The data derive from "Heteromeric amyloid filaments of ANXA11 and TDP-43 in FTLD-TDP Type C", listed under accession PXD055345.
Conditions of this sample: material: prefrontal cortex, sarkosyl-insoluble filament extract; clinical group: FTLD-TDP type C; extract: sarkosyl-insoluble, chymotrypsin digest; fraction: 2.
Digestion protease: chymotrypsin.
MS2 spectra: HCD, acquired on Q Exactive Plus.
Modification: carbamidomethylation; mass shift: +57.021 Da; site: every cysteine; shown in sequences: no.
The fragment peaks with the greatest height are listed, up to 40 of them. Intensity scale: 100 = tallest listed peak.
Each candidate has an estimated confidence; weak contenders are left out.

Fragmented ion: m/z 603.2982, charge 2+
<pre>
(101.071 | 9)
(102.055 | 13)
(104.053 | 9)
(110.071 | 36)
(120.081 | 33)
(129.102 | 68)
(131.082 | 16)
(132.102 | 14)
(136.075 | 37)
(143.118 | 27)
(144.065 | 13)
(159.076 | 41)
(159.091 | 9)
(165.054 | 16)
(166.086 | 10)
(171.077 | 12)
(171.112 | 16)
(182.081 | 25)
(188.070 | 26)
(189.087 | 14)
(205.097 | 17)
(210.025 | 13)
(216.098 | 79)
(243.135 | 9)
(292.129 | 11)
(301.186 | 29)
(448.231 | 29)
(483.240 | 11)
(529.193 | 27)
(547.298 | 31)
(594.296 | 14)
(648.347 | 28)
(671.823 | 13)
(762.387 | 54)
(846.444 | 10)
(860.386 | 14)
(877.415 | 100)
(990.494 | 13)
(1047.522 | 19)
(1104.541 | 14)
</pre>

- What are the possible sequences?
  TGGLDNTVRSW, 99%

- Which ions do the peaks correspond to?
  131.082 a2, 143.118 internal GL-CO, 159.076 b2, 159.091 immonium W, 171.112 internal GL, 205.097 y1, 216.098 b3, 292.129 y2, 448.231 y3, 547.298 y4, 594.296 p-H2O^2, 648.347 y5, 762.387 y6, 860.386 y7-NH3, 877.415 y7, 990.494 y8, 1047.522 y9, 1104.541 y10

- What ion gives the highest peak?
  Ion y7 is the peak at m/z 877.415: the last 7 residues (DNTVRSW), charge 1+.

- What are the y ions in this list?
  y1, y2, y3, y4, y5, y6, y7, y8, y9 and y10.